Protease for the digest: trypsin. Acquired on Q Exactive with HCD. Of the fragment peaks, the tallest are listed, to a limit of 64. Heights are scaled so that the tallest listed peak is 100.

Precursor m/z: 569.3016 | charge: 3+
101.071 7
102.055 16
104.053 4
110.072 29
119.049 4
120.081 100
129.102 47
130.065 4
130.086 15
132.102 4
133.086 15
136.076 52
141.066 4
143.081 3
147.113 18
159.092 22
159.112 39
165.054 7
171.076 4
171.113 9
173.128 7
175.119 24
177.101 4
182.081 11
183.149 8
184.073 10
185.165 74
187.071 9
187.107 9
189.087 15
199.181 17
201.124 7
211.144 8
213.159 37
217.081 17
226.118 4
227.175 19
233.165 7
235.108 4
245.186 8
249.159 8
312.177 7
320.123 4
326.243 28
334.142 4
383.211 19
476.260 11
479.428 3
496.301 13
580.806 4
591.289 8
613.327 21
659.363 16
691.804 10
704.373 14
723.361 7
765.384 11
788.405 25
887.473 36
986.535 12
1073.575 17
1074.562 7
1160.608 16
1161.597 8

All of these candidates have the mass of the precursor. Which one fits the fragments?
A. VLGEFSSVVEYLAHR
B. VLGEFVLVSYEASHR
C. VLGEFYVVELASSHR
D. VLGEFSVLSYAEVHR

A, which is VLGEFSSVVEYLAHR.

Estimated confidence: firm, 99%
Fragment matches:
175.119 y(1)
312.177 y(2)
383.211 y(3)
496.301 y(4)
659.363 y(5)
788.405 y(6)
887.473 y(7)
986.535 y(8)
1073.575 y(9)
1160.608 y(10)
580.806 y(10) 2+
213.159 b(2)
185.165 a(2)
159.112 SV-CO internal
171.113 LG internal
187.071 GE internal
187.107 SV internal
235.108 FS internal
334.142 GEF internal
102.055 imm(E)
110.072 imm(H)
120.081 imm(F)
136.076 imm(Y)